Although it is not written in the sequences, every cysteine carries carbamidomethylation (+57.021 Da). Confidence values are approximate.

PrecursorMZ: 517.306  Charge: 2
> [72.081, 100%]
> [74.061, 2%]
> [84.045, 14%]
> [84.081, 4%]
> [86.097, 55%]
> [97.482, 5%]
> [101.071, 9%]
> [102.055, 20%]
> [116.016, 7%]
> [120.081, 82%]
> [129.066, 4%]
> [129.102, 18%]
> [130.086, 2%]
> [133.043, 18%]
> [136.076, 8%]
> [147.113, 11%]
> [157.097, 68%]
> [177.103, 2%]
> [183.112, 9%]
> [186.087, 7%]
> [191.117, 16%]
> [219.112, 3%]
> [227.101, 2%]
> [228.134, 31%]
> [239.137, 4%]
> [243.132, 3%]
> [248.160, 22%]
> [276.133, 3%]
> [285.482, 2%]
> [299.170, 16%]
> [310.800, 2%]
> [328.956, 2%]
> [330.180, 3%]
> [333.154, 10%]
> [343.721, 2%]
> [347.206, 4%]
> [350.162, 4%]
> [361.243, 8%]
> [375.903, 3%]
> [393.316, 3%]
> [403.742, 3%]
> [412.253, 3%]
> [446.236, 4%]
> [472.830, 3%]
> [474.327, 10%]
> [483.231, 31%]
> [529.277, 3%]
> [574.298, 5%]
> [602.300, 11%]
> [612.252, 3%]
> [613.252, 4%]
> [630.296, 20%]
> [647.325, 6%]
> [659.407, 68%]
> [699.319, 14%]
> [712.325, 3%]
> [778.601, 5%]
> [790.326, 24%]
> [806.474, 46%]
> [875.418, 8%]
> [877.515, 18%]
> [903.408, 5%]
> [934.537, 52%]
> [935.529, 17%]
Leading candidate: VGAFGQLITK
Conf.: 0.99
Also possible: none
Modified residues: none | Explained intensity: 72% | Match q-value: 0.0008 | Precursor neutral mass: 1032.597 Da | Order taken from the database: G5-Q6
Assignments: 72.08 is imm(V); 74.06 is imm(T); 84.05 is imm(Q-NH3); 84.08 is imm(K-NH3); 86.10 is imm(L/I); 101.07 is imm(Q); 120.08 is imm(F); 129.07 is int. GA; 129.10 is a2; 130.09 is y1-NH3; 147.11 is y1; 157.10 is b2; 186.09 is int. GQ; 191.12 is int. AF-CO; 219.11 is int. AF; 228.13 is b3; 248.16 is y2; 276.13 is int. GAF; 299.17 is int. GQL; 333.15 is int. FGQ; 361.24 is y3; 403.74 is y7(2+); 412.25 is int. GQLI; 446.24 is int. FGQL; 474.33 is y4; 659.41 is y6; 806.47 is y7; 877.52 is y8; 934.54 is y9

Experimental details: The sample comes from Paramecium tetraurelia. Digestion: trypsin. Spectrometer: timsTOF Pro 2.